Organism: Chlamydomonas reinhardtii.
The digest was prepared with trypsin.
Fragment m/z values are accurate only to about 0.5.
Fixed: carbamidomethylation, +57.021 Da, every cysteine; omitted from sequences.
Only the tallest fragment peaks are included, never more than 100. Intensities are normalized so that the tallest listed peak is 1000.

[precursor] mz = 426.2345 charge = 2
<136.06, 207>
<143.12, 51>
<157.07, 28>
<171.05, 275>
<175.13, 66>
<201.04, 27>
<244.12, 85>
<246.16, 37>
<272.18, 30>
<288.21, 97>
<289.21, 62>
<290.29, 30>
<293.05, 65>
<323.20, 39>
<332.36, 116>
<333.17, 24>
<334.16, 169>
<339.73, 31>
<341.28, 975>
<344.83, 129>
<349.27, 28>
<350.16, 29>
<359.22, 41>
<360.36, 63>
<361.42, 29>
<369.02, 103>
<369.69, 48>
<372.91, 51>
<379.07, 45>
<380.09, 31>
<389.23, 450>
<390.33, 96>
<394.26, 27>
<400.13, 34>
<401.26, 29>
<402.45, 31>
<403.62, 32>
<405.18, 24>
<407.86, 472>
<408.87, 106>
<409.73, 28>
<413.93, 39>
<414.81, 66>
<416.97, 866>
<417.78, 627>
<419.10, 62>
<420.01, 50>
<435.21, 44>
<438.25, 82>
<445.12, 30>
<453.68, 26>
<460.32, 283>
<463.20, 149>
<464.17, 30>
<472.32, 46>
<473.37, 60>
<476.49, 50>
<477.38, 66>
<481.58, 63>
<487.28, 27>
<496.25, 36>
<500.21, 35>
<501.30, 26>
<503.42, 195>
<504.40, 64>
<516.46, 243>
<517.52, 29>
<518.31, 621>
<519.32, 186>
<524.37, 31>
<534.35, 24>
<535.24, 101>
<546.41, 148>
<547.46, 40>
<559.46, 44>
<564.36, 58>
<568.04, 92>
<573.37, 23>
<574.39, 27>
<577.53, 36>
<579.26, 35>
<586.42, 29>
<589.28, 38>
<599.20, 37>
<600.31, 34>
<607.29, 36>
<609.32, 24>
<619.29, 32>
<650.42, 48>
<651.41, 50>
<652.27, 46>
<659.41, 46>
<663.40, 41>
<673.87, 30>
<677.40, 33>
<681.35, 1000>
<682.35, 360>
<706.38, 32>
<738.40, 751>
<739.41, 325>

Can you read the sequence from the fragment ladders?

For the precursor at m/z 426.2345 in charge state 2+, the neutral mass is 850.454 Da.

y ions read from the C-terminal end; the starting point is water plus a proton (19.018):
y1 175.13: +156.11 = R
y2 288.21: +113.08 = L/I
y3 389.23: +101.02 = T
y4 518.31: +129.08 = E
y5 681.35: +163.04 = Y
y6 738.40: +57.05 = G
From the end of the y ladder to the whole peptide (MH+): 113.06 = L/I

b series, read from the N-terminus, beginning at a proton (1.007):
b2 171.05: +170.04 = a gap that may be A + V, or G + L/I (this step gives no order)
b3 334.16: +163.11 = Y
b4 463.20: +129.04 = E
b6 677.40: +214.20 = a gap that may be D + V, or L/I + T (this step gives no order)
What is left from the last b ion to MH+ less water: 156.05 = R

The peptide assignment is LGYETIR, for which the calculated mass is 850.455 Da. These steps cannot tell L from I.

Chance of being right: 99%
Annotation:
ion	m/z
y1	175.13
y2	288.21
y3	389.23
y4	518.31
y5	681.35
y5^2	341.28
y6	738.40
b2	171.05
b3	334.16
b4	463.20
b6	677.40
y1-H2O	157.07
y5-H2O^2	332.36
a2	143.12
parent-H2O^2	416.97
Y immonium	136.06
y3 M+1	390.33
b4 M+1	464.17
y4 M+1	519.32
y5 M+1	682.35
y6 M+1	739.41